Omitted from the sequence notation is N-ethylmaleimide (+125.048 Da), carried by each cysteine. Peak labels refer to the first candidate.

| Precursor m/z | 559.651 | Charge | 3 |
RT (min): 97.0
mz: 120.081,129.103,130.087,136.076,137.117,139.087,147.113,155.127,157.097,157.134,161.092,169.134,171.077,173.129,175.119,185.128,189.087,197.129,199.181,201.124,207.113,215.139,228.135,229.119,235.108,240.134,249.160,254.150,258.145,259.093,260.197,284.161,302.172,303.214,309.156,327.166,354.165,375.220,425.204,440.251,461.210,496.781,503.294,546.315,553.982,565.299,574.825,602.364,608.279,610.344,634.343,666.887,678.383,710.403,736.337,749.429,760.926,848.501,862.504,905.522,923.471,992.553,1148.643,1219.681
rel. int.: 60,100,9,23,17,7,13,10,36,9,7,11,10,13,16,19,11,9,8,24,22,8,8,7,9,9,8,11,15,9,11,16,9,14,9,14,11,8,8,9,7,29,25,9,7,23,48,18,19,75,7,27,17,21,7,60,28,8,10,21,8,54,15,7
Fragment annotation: 129.103 [a2] | 610.344 [y12(2+)] | 749.429 [y6] | 120.081 [imm(F)] | 992.553 [y9] | 574.825 [y11(2+)] | 157.097 [b2] | 496.781 [y9(2+)] | 760.926 [y15(2+)] | 666.887 [y13(2+)] | 503.294 [y4] | 201.124 [int. VT] | 710.403 [y14(2+)] | 905.522 [y8] | 185.128 [int. LA] | 602.364 [y5] | 284.161 [int. TSL-H2O] | 175.119 [y1] | 1148.643 [y11] | 258.145 [b3] | 327.166 [b4-H2O] | 303.214 [y2] | 173.129 [int. VT-CO] | 189.087 [int. TS] | 171.077 [int. TS-H2O] | 157.134 [int. LA-CO] | 546.315 [y10(2+)] | 440.251 [b5-H2O] | 240.134 [b3-H2O] | 302.172 [int. TSL] | 375.220 [y6(2+)] | 228.135 [int. AGV] | 848.501 [y7] | 1219.681 [y12] | 139.087 [b2-H2O] | 161.092 [int. TS-CO]
What it could be: {"GVTSLAGVSGVFVAEKR": "99%"}
Chemical formula: C74H125N21O23
Monoisotopic mass: 1675.9257 Da
Bond coverage: 14 of 16
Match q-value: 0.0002
Precursor neutral mass: 1675.931 Da
Order not shown by the fragments: G1-V2, A14-E15

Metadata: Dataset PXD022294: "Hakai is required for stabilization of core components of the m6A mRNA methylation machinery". Sample organism: Drosophila melanogaster. Peptides were produced with trypsin as the protease. MS2 spectra: HCD, acquired on Q Exactive Plus.